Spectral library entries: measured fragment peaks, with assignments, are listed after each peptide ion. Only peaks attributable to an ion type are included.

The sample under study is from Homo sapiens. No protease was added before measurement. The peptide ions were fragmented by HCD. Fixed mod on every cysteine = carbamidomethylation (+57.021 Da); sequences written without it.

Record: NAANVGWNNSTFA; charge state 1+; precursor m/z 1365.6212
371.166 21 b4+
457.217 30 NVGW internal
470.235 74 b5+
527.256 13 b6+
636.267 14 y6-NH3+
653.288 44 y6+
696.308 95 b7-NH3+
713.336 61 b7+
809.365 15 b8-H2O+
810.354 45 b8-NH3+
822.339 17 y7-NH3+
827.378 19 b8+
839.369 35 y7+
879.366 50 y8-NH3+
896.387 100 y8+
924.396 45 b9-NH3+
941.425 29 b9+
978.431 29 y9-NH3+
995.459 61 y9+
1011.423 28 b10-NH3+
1028.457 37 b10+
1091.486 16 y10-H2O+
1109.501 78 y10+
1111.492 16 b11-H2O+
1112.471 33 b11-NH3+
1129.497 38 b11+
1180.543 17 y11+
1258.558 41 b12-H2O+
1259.541 44 b12-NH3+
1276.573 42 b12+
1348.591 83 prec-NH3+
P(correct): 0.99

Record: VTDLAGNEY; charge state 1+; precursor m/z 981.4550
136.076 30 imm Y
201.124 9 b2+
300.156 9 DLA internal
301.115 28 GNE internal
311.123 15 y2+
316.150 31 b3+
330.166 29 TDL internal
356.193 11 LAGN internal
372.152 36 AGNE internal
401.202 100 TDLA internal
425.166 12 y3+
429.233 34 b4+
464.176 12 y4-H2O+
472.276 14 a5+
482.192 9 y4+
482.260 19 b5-H2O+
500.270 52 b5+
535.216 9 y5-H2O+
536.197 34 y5-NH3+
539.281 11 b6-H2O+
553.225 36 y5+
557.293 17 b6+
654.308 34 b7-NH3+
666.308 23 y6+
671.334 56 b7+
764.309 15 y7-NH3+
782.366 9 b8-H2O+
783.352 34 b8-NH3+
800.379 71 b8+
963.440 14 prec-H2O+
964.429 27 prec-NH3+
P(correct): 0.99